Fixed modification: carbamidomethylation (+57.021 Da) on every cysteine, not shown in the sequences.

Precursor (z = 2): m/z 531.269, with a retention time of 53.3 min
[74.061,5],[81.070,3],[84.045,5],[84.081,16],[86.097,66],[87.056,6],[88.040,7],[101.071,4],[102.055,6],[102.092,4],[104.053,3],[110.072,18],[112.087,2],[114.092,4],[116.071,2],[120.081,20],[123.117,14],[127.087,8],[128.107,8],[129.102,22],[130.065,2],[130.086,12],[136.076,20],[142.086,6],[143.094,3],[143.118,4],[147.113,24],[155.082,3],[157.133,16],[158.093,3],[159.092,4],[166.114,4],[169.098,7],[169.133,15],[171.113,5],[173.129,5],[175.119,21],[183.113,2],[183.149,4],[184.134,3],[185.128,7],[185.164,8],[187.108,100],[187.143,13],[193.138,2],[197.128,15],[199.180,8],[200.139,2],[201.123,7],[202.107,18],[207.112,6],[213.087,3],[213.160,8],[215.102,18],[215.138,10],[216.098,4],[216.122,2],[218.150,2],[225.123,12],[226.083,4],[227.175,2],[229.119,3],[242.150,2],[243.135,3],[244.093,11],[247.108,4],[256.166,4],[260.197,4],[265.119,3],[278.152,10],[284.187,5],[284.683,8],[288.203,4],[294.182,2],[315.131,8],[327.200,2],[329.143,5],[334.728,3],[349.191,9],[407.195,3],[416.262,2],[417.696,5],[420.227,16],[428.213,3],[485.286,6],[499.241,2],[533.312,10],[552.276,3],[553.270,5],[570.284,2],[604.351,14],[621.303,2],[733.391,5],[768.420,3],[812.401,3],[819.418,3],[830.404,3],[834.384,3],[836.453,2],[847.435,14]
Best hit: DVNEAIAAMK
Assignment confidence: firm
Other contenders: nothing close
Modified residues: none; Molecular formula: C44H76N12O16S; Share of listed intensity explained: 46%; Cleavages seen: 8 of 9; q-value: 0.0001; Protein match: Tubulin alpha chain-like 3 (Tubal3, Q3UX10); Position in protein: 334-343; Organism: Mus musculus; Residues whose order the peaks leave open: D1-V2
Ions assigned:
147.11,y1
278.15,y2
349.19,y3
420.23,y4
533.31,y5
604.35,y6
733.39,y7
847.44,y8
215.10,b2
329.14,b3
129.10,y1-H2O
130.09,y1-NH3
830.40,y8-NH3
88.04,a1
187.11,a2
256.17,int AIA
315.13,int NEA
327.20,int AIAA
428.21,int NEAI
84.05,imm E-H2O
84.08,imm K-NH3
86.10,imm L/I
87.06,imm N
102.06,imm E
104.05,imm M

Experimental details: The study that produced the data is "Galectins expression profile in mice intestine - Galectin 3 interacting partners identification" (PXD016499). The sample derives from Mus musculus. Conditions of this sample: strain: C57BL/6; material: jejunum enterocytes. The proteins had been digested by trypsin. Acquired with HCD fragmentation.